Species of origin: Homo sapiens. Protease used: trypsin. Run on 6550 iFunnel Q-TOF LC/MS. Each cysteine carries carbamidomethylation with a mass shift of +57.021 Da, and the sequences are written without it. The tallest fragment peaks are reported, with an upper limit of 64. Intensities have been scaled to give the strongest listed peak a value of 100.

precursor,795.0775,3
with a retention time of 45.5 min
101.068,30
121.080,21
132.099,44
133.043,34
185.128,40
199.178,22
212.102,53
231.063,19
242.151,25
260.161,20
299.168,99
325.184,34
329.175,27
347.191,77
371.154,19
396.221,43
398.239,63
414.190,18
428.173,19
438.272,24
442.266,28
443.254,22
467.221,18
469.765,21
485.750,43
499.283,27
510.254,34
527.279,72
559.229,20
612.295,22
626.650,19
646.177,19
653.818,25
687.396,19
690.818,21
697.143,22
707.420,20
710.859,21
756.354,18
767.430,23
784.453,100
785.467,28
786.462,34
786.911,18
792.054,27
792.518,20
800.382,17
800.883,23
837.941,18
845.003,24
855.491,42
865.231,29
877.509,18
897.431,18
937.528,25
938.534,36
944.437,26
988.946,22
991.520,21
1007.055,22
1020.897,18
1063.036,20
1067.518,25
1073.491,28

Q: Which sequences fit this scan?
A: {"ALNVEPDGTGLTCSLAPNIISQL": 0.99}

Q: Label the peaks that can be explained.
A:
y1	132.10
imm. C(cam)	133.04
b2	185.13
y2-18	242.15
y2	260.16
b3	299.17
int(PNI)	325.18
y3	347.19
int(PDGT)	371.15
int(LAPN)	396.22
b4	398.24
int(PDGTG)	428.17
int(PNII)	438.27
y4-18	442.27
y4-17	443.25
a5	499.28
b5-17	510.25
b5	527.28
y6	687.40
y7-17	767.43
y7	784.45
y8	855.49
b9	897.43
b11	1067.52

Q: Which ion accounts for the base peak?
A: The m/z 784.453 peak is y7, meaning the last 7 residues (PNIISQL), charge 1+.

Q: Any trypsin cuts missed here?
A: Count: 0.

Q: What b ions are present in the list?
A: b2, b3, b4, b5, b9 and b11.

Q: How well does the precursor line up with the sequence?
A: Calculated m/z 795.0773 implies an error of +0.2 ppm.